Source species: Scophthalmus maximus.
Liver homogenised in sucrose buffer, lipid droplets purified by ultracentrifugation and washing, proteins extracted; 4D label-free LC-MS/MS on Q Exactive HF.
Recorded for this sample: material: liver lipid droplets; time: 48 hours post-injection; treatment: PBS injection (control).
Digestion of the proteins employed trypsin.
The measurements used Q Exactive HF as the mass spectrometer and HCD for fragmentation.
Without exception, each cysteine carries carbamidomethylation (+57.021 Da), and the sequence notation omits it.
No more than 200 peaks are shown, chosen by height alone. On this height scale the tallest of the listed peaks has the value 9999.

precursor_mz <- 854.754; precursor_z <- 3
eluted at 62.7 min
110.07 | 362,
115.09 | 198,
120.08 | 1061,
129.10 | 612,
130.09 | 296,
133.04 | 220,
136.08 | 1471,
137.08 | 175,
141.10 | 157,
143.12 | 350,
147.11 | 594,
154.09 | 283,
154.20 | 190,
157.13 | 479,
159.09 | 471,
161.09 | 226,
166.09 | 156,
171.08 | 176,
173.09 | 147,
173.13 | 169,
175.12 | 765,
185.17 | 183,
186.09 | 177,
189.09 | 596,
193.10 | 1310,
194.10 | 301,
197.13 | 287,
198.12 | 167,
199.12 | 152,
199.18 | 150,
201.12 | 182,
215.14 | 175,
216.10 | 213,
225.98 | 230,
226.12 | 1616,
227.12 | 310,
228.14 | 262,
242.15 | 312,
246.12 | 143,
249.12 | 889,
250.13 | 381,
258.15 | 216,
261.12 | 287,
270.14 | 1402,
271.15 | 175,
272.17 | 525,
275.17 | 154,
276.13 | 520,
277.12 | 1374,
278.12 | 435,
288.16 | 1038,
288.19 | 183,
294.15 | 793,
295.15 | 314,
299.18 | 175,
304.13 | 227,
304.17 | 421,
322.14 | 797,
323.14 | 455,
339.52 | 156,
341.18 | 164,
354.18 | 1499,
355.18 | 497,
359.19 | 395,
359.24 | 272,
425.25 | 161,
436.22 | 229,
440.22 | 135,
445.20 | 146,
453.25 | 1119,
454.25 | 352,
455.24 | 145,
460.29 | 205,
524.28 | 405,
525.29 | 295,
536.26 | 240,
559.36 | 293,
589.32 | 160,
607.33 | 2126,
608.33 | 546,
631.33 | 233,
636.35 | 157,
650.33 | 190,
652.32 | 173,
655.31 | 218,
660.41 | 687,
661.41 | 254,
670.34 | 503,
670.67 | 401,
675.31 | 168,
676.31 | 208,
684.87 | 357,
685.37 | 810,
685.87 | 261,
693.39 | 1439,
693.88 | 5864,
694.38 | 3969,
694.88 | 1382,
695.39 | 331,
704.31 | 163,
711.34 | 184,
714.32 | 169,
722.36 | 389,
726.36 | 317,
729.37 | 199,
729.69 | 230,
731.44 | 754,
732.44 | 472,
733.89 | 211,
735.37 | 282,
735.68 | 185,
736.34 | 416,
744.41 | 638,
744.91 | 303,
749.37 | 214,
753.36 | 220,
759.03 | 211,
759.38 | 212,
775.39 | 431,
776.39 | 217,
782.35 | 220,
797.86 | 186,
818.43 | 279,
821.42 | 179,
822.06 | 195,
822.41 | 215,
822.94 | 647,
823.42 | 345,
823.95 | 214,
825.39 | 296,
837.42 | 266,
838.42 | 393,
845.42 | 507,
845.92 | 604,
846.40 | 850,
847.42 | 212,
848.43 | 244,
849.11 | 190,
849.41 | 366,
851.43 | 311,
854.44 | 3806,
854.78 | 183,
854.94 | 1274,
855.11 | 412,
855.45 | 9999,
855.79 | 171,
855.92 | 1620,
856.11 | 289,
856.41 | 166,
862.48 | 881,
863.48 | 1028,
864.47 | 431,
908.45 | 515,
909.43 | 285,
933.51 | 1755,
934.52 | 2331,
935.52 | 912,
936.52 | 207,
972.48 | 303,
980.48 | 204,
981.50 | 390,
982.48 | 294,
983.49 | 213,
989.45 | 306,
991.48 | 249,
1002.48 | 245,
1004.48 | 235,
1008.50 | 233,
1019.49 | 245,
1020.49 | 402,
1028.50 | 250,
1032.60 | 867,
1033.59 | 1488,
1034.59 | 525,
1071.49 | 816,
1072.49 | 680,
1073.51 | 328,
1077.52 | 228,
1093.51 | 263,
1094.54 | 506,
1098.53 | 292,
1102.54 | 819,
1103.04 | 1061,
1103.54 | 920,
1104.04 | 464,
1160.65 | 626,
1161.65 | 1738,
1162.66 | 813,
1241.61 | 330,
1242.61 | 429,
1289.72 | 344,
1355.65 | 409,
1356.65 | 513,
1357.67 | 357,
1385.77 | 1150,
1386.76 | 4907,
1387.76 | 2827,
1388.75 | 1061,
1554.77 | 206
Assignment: TSVAPYTTCLINGIYWDPHTPR (high, 99%)
Modifications: only the fixed ones | Intensity explained: 17% | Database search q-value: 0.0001 | Neutral mass: 2561.240 Da | Stretches of unproven order: T1-S2, P5-Y6, C9-L10, G13-I14, P18-T20
What each peak is:
- 175.12: y(1)
- 272.17: y(2)
- 607.33: y(5)
- 304.17: y(5)++
- 722.36: y(6)
- 908.45: y(7)
- 1071.49: y(8)
- 536.26: y(8)++
- 1241.61: y(10)
- 1355.65: y(11)
- 972.48: y(16)++
- 1102.54: y(18)++
- 759.03: y(19)+++
- 189.09: b(2)
- 288.16: b(3)
- 359.19: b(4)
- 821.42: b(8)
- 1094.54: b(10)
- 589.32: y(5)-H2O
- 726.36: y(12)-NH3++
- 171.08: b(2)-H2O
- 270.14: b(3)-H2O
- 341.18: b(4)-H2O
- 161.09: a(2)
- 258.15: internal SVA
- 736.34: internal PYTTCL
- 110.07: imm. H
- 133.04: imm. C(cam)
- 136.08: imm. Y
- 159.09: imm. W
- 137.08: imm. Y iso1
- 271.15: b(3)-H2O iso1
- 608.33: y(5) iso1
- 1072.49: y(8) iso1
- 1103.04: y(18)++ iso1
- 1103.54: y(18)++ iso2
- 1104.04: y(18)++ iso3
- 1242.61: y(10) iso1
- 1356.65: y(11) iso1